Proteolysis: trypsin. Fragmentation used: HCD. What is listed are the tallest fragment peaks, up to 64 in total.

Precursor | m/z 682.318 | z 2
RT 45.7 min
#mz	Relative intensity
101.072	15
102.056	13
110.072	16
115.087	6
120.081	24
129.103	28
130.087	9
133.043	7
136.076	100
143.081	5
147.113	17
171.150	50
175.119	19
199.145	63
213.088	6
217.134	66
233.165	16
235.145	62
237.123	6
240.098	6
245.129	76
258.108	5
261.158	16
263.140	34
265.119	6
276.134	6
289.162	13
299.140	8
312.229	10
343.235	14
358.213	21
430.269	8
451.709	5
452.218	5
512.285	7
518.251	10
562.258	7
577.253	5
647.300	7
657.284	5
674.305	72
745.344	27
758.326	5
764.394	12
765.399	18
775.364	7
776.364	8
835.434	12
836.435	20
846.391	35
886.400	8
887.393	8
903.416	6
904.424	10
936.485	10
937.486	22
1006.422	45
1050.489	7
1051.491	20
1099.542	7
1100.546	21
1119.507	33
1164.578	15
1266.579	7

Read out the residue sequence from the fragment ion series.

The precursor sits at m/z 682.318 with charge 2+, so the neutral mass is 1362.621 Da.

The y ions, taken from the C-terminus, build up from water plus a proton (19.018):
y1 175.119: +156.101 = R
y? 577.253: +402.134 = a gap (residues unknown)
y? 674.305: +97.052 = P
y? 745.344: +71.039 = A
y? 846.391: +101.047 = T
y? 1006.422: +160.031 = C(+57.02)
y? 1119.507: +113.085 = L/I
y? 1266.579: +147.072 = F
Spacing between the final y ion and MH+: 97.05 = P

b ions in order from the N-terminus, measured from a proton (1.007):
b2 245.129: +244.122 = a gap that fits F + P, or L/I + M (order open)
b3 358.213: +113.084 = L/I

So far the sequence reads PFLC[Carbamidomethyl]TAP<gap 402.134>R, with masses in place of the unread parts. Leu and Ile weigh the same, so both are written L.

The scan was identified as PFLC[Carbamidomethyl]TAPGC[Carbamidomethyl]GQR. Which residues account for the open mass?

402.134: GC[Carbamidomethyl]GQ, 402.132 by calculation
Peptide mass: 1362.617 Da (calculated).

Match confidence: 99%
Annotation: immonium Q at 101.072, immonium F at 120.081, immonium C(cam) at 133.043, y1 at 175.119, a2 at 217.134, b2 at 245.129, b3 at 358.213, y5 at 577.253, y6-NH3 at 657.284, y6 at 674.305, y7 at 745.344, y8 at 846.391, y9 at 1006.422, y10 at 1119.507, y11 at 1266.579